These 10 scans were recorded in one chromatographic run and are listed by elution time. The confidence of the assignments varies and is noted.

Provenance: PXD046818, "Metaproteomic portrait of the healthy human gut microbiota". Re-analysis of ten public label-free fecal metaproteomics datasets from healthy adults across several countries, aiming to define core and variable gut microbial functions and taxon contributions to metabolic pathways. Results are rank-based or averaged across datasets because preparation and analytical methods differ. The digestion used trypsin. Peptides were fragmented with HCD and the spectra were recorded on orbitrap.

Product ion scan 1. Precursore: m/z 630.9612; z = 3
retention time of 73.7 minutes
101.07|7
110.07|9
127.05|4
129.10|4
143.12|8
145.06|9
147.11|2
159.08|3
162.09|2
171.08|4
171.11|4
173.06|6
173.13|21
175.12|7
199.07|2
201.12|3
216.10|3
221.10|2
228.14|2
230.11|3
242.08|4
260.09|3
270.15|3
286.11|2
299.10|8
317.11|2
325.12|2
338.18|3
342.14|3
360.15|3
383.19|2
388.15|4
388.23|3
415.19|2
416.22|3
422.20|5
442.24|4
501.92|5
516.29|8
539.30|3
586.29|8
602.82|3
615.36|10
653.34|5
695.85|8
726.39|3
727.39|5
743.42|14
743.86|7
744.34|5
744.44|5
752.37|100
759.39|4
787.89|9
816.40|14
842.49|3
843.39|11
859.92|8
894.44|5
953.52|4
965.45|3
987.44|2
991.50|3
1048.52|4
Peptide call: GDSGAP(+15.99)GERGPP(+15.99)GAGGPP(+15.99)GPR
Estimated probability: 70%
Observed mass: 1889.862 Da
Explained peaks: y1 +R (175.12), y4 +P(+15.99)GP (442.24), y5 +P (539.30), y5++ (270.15), y7 +GG (653.34), y10 +P(+15.99)GA (894.44), y11 +P (991.50), y12 +G (1048.52), y13++ +R (602.82), y15++ +GE (695.85), y16++ +P(+15.99) (752.37), y17++ +A (787.89), y18++ +G (816.40), y19++ +S (859.92), b2 +GD (173.06), b3 +S (260.09), b4 +G (317.11), b5 +A (388.15), y16-NH3++ (743.86), b3-H2O (242.08), b4-H2O (299.10), a2 (145.06), a5 (360.15), int. P(+15.99)G (171.08), int. SGA (216.10)

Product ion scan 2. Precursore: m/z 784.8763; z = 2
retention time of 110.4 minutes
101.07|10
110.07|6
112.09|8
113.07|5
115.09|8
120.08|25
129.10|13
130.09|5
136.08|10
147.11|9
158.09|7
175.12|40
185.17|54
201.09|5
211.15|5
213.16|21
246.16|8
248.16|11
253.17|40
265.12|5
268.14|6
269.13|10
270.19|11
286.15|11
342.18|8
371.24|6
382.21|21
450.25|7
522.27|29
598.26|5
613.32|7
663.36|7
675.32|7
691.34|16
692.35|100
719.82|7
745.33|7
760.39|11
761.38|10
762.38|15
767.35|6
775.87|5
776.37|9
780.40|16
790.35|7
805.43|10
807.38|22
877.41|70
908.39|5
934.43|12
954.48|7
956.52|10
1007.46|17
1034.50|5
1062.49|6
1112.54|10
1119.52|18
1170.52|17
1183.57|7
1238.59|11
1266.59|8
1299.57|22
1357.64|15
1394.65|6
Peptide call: LREYEAN(+0.98)GQGFQR
Estimated probability: 99%
Bond coverage: 11 of 12
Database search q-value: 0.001
Observed mass: 1567.738 Da
Explained peaks: y1 +R (175.12), y3 +FQ (450.25), y6 +GQG (692.35), y7 +N(+0.98) (807.38), y9 +EA (1007.46), y10 +Y (1170.52), y11 +E (1299.57), b2 +LR (270.19), b5 +EYE (691.34), b6 +A (762.38), b7 +N(+0.98) (877.41), b8 +G (934.43), b9 +Q (1062.49), b10 +G (1119.52), b11 +F (1266.59), b12 +Q (1394.65), y1-NH3 (158.09), y2-NH3 (286.15), y6-NH3 (675.32), y7-NH3 (790.35), y12-NH3++ (719.82), b2-NH3 (253.17), b3-NH3 (382.21), a3 (371.24), a11 (1238.59), prec-H2O++ (775.87), prec-NH3++ (776.37), int. EA (201.09), immonium Q (101.07), immonium R-NH3 (112.09), immonium F (120.08), immonium Y (136.08)

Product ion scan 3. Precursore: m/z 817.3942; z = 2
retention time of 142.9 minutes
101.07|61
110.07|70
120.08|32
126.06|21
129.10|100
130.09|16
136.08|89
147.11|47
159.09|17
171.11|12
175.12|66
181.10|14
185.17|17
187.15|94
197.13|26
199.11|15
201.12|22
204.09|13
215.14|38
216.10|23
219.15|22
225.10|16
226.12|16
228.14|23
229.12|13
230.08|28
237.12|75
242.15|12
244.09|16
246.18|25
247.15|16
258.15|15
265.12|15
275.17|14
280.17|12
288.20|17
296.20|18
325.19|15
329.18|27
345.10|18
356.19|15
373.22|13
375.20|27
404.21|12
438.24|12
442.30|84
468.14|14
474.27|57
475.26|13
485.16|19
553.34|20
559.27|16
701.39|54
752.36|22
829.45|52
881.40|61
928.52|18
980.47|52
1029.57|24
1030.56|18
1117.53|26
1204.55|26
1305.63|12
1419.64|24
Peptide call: TINTSHVEYDTPTR
Estimated probability: 99%
Bond coverage: 10 of 13
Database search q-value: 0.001
Observed mass: 1632.774 Da
Explained peaks: y1 +R (175.12), y3 +PT (373.22), y4 +T (474.27), y6 +YD (752.36), y7 +E (881.40), y8 +V (980.47), y9 +H (1117.53), y9++ (559.27), y10 +S (1204.55), y12 +NT (1419.64), b2 +TI (215.14), b3 +N (329.18), y3-NH3 (356.19), b2-H2O (197.13), a2 (187.15), immonium H (110.07), immonium Y (136.08)

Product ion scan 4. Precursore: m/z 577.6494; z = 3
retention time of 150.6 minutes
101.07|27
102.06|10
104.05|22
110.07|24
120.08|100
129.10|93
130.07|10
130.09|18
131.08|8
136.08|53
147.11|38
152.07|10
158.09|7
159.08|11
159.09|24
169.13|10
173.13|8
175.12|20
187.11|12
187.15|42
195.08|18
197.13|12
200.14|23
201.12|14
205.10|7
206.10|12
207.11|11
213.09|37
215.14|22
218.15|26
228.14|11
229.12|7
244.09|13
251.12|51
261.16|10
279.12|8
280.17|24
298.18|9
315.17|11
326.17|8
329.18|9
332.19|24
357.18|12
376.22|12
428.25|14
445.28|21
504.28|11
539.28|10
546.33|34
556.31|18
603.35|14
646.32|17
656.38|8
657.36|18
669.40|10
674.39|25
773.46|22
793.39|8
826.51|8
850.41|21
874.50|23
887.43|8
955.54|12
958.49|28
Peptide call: AKIDQLSSDVQTLNAK
Estimated probability: 99%
Bond coverage: 11 of 15
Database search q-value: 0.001
Observed mass: 1729.926 Da
Explained peaks: y1 +K (147.11), y2 +A (218.15), y3 +N (332.19), y4 +L (445.28), y5 +T (546.33), y6 +Q (674.39), y7 +V (773.46), b2 +AK (200.14), b4 +ID (428.25), b5 +Q (556.31), b6 +L (669.40), b9 +SSD (958.49), y1-H2O (129.10), y1-NH3 (130.09), y2-NH3 (201.12), y3-NH3 (315.17), y6-H2O (656.38), y6-NH3 (657.36), y6-NH3++ (329.18), b5-NH3 (539.28), int. IDQ (357.18), immonium Q (101.07)

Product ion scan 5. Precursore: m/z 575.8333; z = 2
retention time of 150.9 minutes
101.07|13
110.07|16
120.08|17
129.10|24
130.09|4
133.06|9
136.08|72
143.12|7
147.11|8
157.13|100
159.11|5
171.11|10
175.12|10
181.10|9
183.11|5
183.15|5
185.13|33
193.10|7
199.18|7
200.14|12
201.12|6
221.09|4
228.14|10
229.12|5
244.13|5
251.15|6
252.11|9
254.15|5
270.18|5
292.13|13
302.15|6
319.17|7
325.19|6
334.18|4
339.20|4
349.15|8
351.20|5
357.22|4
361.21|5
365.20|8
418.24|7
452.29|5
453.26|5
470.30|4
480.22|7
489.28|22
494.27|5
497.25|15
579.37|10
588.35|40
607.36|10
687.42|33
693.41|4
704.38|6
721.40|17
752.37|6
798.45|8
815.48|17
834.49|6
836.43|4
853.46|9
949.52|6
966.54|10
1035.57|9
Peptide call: AILDKLHNLN
Estimated probability: 99%
Bond coverage: 5 of 9
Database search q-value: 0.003
Observed mass: 1149.652 Da
Explained peaks: y1 +N (133.06), y4 +HNL (497.25), y7 +DKL (853.46), y8 +L (966.54), b2 +AI (185.13), b8++ (453.26), y2-H2O (228.14), y2-NH3 (229.12), y4-NH3 (480.22), y6-NH3 (721.40), y6-NH3++ (361.21), y7-NH3 (836.43), y8-NH3 (949.52), a2 (157.13), int. LDK (357.22), int. LHN (365.20), int. ILDK (470.30), int. DKLH (494.27), immonium H (110.07)

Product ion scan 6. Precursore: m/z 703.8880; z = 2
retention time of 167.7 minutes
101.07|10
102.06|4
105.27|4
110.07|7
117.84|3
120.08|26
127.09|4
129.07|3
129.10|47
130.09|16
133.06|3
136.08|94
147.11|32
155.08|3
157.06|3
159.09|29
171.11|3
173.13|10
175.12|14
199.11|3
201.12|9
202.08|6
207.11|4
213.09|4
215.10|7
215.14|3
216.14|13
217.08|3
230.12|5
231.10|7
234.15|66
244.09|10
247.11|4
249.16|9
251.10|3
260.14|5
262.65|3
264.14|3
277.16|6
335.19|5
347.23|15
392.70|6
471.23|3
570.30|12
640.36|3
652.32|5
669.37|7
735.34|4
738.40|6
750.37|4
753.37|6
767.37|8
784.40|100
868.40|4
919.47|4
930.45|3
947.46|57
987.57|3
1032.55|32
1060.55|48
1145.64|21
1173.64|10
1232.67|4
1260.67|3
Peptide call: RAQS(+27.99)VVDYLISK
Estimated probability: 70%
Other possibilities: (+27.99)-RAQSVVDYLISK [10%]
Observed mass: 1405.761 Da
Explained peaks, assuming the first: y1 +K (147.11), y2 +S (234.15), y3 +I (347.23), b4 (471.23), b5 +V (570.30), b6 +V (669.37), b6++ (335.19), b7 +D (784.40), b7++ (392.70), b8 +Y (947.46), b9 +L (1060.55), b10 +I (1173.64), b11 +S (1260.67), y1-H2O (129.10), y1-NH3 (130.09), y2-H2O (216.14), y11-H2O (1232.67), b7-NH3 (767.37), a8 (919.47), a9 (1032.55), a10 (1145.64), int. IS-CO (173.13), int. IS (201.12), int. S(+27.99)V (215.10), int. QS(+27.99) (244.09), int. YL-CO (249.16), int. YL (277.16), immonium Q (101.07), immonium Y (136.08)

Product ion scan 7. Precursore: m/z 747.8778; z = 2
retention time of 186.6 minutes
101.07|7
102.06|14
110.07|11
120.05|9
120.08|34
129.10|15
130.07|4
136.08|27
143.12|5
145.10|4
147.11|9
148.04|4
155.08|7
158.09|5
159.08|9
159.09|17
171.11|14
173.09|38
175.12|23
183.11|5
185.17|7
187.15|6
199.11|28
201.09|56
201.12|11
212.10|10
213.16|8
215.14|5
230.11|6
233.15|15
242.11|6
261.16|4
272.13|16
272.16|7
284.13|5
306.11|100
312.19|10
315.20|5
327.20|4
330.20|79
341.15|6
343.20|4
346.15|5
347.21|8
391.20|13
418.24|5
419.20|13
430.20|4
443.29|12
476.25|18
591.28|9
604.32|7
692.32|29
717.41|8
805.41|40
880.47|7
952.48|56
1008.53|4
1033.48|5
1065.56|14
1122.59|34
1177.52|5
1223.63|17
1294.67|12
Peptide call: AEATGLFLTDETAR
Estimated probability: 50%
Other possibilities: AEATGIFLTDETAR [50%]
Observed mass: 1493.741 Da
Explained peaks, assuming the first: y1 +R (175.12), y3 +TA (347.21), y4 +E (476.25), y5 +D (591.28), y6 +T (692.32), y7 +L (805.41), y8 +F (952.48), y9 +L (1065.56), y10 +G (1122.59), y11 +T (1223.63), y12 +A (1294.67), b2 +AE (201.09), b3 +A (272.13), b5 +TG (430.20), y1-NH3 (158.09), a2 (173.09), int. GL-CO (143.12), int. TG (159.08), int. GL (171.11), int. LT-CO (187.15), int. ATG-H2O (212.10), int. LT (215.14), int. ATG (230.11), int. LF (261.16), int. TGL (272.16), int. ATGL (343.20), immonium E (102.06), immonium F (120.08)

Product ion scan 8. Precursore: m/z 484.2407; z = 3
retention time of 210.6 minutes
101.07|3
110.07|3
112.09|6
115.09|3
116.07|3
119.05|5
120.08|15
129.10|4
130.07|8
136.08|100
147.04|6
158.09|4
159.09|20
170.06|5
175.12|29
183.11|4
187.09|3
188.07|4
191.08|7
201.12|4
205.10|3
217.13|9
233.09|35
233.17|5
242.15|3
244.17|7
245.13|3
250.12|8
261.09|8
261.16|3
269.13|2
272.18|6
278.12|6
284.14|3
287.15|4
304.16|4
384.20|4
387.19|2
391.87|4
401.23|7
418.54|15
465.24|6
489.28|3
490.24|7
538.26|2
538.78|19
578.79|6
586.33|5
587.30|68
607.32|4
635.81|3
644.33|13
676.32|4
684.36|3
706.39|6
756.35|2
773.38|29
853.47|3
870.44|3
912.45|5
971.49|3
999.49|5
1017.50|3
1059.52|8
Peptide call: YNPFRPWWER
Estimated probability: 99%
Bond coverage: 9 of 9
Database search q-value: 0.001
Observed mass: 1449.700 Da
Explained peaks: y1 +R (175.12), y2 +E (304.16), y3 +W (490.24), y4 +W (676.32), y5 +P (773.38), y5++ (387.19), y6++ +R (465.24), y7++ +F (538.78), y8++ +P (587.30), y8+++ (391.87), y9++ +N (644.33), b2 +YN (278.12), y1-NH3 (158.09), y5-NH3 (756.35), y6-NH3 (912.45), y7-NH3 (1059.52), y8-NH3++ (578.79), y9-NH3++ (635.81), b2-NH3 (261.09), a2 (250.12), int. PF-CO (217.13), int. PF (245.13), int. PW (284.14), int. PFR (401.23), int. PFRPW (684.36), immonium R-NH3 (112.09), immonium F (120.08), immonium Y (136.08), immonium W (159.09)

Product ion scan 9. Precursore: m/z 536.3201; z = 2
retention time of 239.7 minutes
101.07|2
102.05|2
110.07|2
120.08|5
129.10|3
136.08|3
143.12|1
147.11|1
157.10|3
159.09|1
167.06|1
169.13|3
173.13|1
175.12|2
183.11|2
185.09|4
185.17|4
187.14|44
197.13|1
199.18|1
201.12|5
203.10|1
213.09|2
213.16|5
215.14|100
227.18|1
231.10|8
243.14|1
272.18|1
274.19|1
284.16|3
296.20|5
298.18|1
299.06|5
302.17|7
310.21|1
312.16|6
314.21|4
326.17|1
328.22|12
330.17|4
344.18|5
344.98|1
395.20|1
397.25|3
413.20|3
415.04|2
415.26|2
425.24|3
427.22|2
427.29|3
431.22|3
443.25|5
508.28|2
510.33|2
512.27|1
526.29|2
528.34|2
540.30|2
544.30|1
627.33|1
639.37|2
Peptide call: TIIVTELSPV
Estimated probability: 99%
Bond coverage: 6 of 9
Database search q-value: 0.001
Observed mass: 1070.626 Da
Explained peaks: y3 +SPV (302.17), y4 +L (415.26), y5 +E (544.30), b2 +TI (215.14), b3 +I (328.22), b4 +V (427.29), b5 +T (528.34), y3-H2O (284.16), y4-H2O (397.25), y5-H2O (526.29), y6-H2O (627.33), b2-H2O (197.13), b3-H2O (310.21), b5-H2O (510.33), b6-H2O (639.37), a2 (187.14), int. SP-CO (157.10), int. VT-CO (173.13), int. VT-H2O (183.11), int. SP (185.09), int. IV-CO (185.17), int. II-CO (199.18), int. VT (201.12), int. TE-CO (203.10), int. TE-H2O (213.09), int. IV (213.16), int. II (227.18), int. TE (231.10), int. EL (243.14), int. IVT-H2O (296.20), int. LSP (298.18), int. VTE-H2O (312.16), int. IVT (314.21), int. TEL-H2O (326.17), int. VTE (330.17), int. TEL (344.18), int. ELSP (427.22), int. TELS (431.22), int. IVTE (443.25), immonium E (102.05)

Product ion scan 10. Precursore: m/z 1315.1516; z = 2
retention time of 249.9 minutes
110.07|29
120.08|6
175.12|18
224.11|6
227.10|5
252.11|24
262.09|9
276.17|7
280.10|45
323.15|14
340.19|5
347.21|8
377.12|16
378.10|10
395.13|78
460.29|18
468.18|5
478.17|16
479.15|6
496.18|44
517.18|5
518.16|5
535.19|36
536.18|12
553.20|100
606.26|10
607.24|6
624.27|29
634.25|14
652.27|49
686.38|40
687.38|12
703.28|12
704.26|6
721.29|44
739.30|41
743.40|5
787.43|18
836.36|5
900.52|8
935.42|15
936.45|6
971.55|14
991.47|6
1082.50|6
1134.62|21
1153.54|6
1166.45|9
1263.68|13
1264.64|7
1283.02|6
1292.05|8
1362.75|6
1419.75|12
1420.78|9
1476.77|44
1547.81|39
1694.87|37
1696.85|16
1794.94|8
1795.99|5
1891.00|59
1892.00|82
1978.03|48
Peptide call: (+27.99)-NHDTGVSPVFAGGVEYAITPEIATR
Estimated probability: 90%
Bond coverage: 20 of 24
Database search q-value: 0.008
Observed mass: 2628.289 Da
Explained peaks: y1 +R (175.12), y2 +T (276.17), y3 +A (347.21), y4 +I (460.29), y6 +PE (686.38), y7 +T (787.43), y8 +I (900.52), y9 +A (971.55), y10 +Y (1134.62), y13 +GVE (1419.75), y14 +G (1476.77), y15 +A (1547.81), y16 +F (1694.87), y18 +PV (1891.00), y19 +S (1978.03), b2 +(+27.99)-NH (280.10), b3 +D (395.13), b4 +T (496.18), b5 +G (553.20), b6 +V (652.27), b7 +S (739.30), b8 +P (836.36), b9 +V (935.42), b10 +F (1082.50), b11 +A (1153.54), b2-H2O (262.09), b3-H2O (377.12), b3-NH3 (378.10), b4-H2O (478.17), b4-NH3 (479.15), b5-H2O (535.19), b5-NH3 (536.18), b6-H2O (634.25), b7-H2O (721.29), a2 (252.11), a6 (624.27), int. PE (227.10), int. PEI (340.19), immonium H (110.07), immonium F (120.08), y18 isotope (1892.00)